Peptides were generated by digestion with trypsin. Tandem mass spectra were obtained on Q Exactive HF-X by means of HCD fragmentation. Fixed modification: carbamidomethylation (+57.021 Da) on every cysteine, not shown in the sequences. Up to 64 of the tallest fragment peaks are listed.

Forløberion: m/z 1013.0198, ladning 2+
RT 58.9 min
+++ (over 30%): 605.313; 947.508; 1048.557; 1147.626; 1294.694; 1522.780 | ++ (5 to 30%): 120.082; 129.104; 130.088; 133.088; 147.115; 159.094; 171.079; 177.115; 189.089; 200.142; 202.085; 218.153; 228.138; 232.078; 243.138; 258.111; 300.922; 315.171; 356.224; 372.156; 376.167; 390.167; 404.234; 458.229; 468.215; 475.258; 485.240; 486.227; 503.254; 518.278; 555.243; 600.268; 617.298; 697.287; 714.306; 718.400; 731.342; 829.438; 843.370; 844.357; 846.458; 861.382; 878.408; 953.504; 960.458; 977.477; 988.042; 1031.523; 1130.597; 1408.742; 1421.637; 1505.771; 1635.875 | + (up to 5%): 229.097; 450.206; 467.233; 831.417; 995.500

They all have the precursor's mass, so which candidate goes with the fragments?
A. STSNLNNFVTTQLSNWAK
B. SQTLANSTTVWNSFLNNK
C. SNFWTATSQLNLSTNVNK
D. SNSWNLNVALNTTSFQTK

Candidate A.

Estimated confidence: 99%
Fragment annotation:
- y1, 147.115
- y2, 218.153
- y3, 404.234
- y4, 518.278
- y5, 605.313
- y6, 718.400
- y7, 846.458
- y8, 947.508
- y9, 1048.557
- y10, 1147.626
- y11, 1294.694
- y12, 1408.742
- y13, 1522.780
- y14, 1635.875
- b2, 189.089
- b4, 390.167
- b5, 503.254
- b6, 617.298
- b7, 731.342
- b8, 878.408
- b9, 977.477
- y1-H2O, 129.104
- y1-NH3, 130.088
- y2-H2O, 200.142
- y7-NH3, 829.438
- y9-NH3, 1031.523
- y10-NH3, 1130.597
- y13-NH3, 1505.771
- b2-H2O, 171.079
- b3-H2O, 258.111
- b4-H2O, 372.156
- b5-H2O, 485.240
- b5-NH3, 486.227
- b6-NH3, 600.268
- b8-NH3, 861.382
- b9-NH3, 960.458
- a5, 475.258
- SN internal, 202.085
- NL internal, 228.138
- NN internal, 229.097
- SNL internal, 315.171
- NNF internal, 376.167
- imm(F), 120.082
- imm(W), 159.094